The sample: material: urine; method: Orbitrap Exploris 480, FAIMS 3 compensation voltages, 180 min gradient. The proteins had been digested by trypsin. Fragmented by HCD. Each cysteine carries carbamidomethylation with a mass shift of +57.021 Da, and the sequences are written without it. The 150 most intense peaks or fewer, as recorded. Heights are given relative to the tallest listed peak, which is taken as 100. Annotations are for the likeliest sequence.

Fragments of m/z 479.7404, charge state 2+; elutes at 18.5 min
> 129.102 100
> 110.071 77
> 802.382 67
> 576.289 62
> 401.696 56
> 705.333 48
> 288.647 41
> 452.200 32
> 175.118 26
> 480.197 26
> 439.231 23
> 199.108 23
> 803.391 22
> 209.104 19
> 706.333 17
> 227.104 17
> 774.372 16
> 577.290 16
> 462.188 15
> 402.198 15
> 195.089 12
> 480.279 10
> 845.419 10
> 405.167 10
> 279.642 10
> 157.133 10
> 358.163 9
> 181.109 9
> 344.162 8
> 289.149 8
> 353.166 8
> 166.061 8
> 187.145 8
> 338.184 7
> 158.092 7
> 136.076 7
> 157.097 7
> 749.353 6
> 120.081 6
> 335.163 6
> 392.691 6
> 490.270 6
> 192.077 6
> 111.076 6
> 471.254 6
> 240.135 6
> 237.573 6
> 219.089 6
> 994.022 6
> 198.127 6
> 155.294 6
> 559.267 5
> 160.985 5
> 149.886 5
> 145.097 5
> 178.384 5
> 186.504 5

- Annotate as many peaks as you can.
  110.071: H immonium
111.076: H immonium iso1
129.102: a2
136.076: Y immonium
157.097: b2
158.092: y1-NH3
175.118: y1
199.108: PE-CO internal
227.104: PE internal
279.642: y4-H2O^2+
288.647: y4^2+
289.149: y4^2+ iso1
338.184: y2
344.162: y5-H2O^2+
353.166: y5^2+
392.691: b7^2+
401.696: y6^2+
402.198: y6^2+ iso1
439.231: y3
559.267: y4-NH3
576.289: y4
577.290: y4 iso1
705.333: y5
706.333: y5 iso1
802.382: y6
803.391: y6 iso1

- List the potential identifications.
  GVPEHTYR
P(correct): 99%
Could also be: -

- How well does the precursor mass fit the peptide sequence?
  From the calculated m/z, 479.7407, an error of -0.6 ppm follows.

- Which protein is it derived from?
  Thy-1 membrane glycoprotein (THY1, P04216), residues 68 to 75.

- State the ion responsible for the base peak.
  Ion a2 is the peak at m/z 129.102: the first 2 residues (GV), charge 1+, minus CO.

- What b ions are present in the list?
  b2 and b7.